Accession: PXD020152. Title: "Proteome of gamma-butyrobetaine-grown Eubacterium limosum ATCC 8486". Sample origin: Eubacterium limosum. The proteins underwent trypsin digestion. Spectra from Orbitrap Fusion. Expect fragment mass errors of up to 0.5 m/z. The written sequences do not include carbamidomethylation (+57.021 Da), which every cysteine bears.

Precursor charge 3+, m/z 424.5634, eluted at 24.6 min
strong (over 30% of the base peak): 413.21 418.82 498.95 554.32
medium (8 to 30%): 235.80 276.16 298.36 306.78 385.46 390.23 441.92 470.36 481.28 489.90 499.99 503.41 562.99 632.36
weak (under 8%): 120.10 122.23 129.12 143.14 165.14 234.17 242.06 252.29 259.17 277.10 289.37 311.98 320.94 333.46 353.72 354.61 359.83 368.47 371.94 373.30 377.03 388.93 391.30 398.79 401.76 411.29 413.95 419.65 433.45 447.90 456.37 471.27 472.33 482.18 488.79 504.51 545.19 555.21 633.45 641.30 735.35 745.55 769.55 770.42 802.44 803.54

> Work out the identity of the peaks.
y2 +SK at 234.17, y4 +GV at 390.23, y5 +L at 503.41, y6 +E at 632.36, y7 +I at 745.55, y8 +G at 802.44, y8^2 at 401.76, y10^2 +GH at 498.95, y11^2 +Q at 562.99, b2 +FQ at 276.16, b4^2 +GH at 235.80, b7^2 +GIE at 385.46, b8^2 +L at 441.92, y10-H2O^2 at 489.90, b2-NH3 at 259.17, p-H2O^3 at 418.82, y4+i at 391.30, y5+i at 504.51, y6+i at 633.45, y8+i at 803.54

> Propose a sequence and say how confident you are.
FQGHGIELGVSK [0.99]